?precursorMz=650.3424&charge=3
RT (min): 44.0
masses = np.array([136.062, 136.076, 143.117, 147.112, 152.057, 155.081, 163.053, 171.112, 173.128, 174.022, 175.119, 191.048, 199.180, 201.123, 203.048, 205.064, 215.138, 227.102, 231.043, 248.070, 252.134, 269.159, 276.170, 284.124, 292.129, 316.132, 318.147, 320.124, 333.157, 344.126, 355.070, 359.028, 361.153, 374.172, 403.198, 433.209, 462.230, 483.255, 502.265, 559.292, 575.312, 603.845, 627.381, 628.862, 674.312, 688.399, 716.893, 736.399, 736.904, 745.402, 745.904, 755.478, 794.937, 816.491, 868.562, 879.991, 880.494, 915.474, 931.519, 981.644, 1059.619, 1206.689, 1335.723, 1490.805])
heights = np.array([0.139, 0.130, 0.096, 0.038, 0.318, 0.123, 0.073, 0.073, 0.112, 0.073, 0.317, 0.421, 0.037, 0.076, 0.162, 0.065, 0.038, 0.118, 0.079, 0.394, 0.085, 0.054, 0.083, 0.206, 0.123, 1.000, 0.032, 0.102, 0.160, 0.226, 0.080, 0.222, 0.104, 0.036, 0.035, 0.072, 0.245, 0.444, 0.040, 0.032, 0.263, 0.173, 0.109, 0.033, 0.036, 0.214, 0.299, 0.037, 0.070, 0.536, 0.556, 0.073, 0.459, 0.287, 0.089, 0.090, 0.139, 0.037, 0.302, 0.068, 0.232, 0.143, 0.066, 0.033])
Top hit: [Carbamyl]-M[Oxidation]GIVGPEFKDKLLSAER (0.99)
Calculated mass: 1948.0088 Da | Mass error: -1.8 ppm | Bonds covered: 14 of 16 | Protein match: Plectin (PLEC, Q15149) | Position in protein: 4130-4146 | Species: Homo sapiens | Precursor neutral mass: 1948.005 Da | Order taken from the database: S14-E16
Peak assignments:
mz,ion
745.904,y13++ isotope
745.402,y13++
794.937,y14++
191.048,b1
248.070,b2
175.119,y1
931.519,y8
716.893,y12++
816.491,y7
575.312,y5
462.230,y4
1059.619,y9
688.399,y6
284.124,int(GPE)
603.845,y10++
333.157,a3
1206.689,y10
880.494,y16++ isotope
155.081,int(GP)
227.102,int(PE)
173.128,int(LS-CO)
361.153,b3
143.117,int(GI-CO)
879.991,y16++
276.170,int(FK)
201.123,int(LS)
163.053,a1
171.112,int(GI)
1335.723,y11
502.265,int(PEFK)
736.399,y13-H2O++
374.172,int(PEF)

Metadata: Biological source: Homo sapiens. Protease: trypsin. Fragmentation used: HCD.